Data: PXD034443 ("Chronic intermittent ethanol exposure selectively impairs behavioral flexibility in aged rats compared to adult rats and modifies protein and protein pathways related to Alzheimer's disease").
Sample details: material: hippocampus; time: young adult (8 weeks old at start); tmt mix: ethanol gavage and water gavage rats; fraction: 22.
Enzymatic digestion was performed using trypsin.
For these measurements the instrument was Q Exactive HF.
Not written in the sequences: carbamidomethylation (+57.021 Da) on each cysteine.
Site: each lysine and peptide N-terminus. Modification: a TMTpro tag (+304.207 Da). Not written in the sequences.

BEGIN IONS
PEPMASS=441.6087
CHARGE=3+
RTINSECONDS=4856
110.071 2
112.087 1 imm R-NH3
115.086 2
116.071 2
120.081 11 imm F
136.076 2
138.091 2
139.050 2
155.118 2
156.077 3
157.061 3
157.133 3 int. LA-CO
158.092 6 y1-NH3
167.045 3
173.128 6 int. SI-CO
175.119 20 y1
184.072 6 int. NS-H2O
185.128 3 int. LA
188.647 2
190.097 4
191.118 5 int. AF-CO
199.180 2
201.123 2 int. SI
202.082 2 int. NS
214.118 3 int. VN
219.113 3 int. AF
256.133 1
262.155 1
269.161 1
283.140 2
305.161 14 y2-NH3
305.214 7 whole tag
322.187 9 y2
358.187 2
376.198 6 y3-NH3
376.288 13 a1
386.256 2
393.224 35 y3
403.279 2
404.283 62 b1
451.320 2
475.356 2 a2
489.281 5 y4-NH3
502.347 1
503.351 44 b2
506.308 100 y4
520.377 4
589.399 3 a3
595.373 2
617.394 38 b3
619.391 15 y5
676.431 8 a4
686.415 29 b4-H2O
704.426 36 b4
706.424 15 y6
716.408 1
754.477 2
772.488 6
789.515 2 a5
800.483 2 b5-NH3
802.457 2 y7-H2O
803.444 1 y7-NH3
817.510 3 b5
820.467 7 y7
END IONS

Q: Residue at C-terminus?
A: Arginine (R)

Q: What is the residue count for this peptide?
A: The peptide is 9 residues long.

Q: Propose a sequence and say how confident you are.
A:
#1 VVNSILAFR - almost certain

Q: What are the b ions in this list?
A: b1, b2, b3, b4 and b5.

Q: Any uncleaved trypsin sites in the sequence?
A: There are none.

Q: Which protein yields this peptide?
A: Aminoacylase-1A (Acy1a, Q6AYS7), residues 222 to 230 (not unique: other genes encoding it, 3).

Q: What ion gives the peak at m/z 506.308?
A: m/z 506.308 corresponds to y4, i.e. the last 4 residues (LAFR), charge 1+.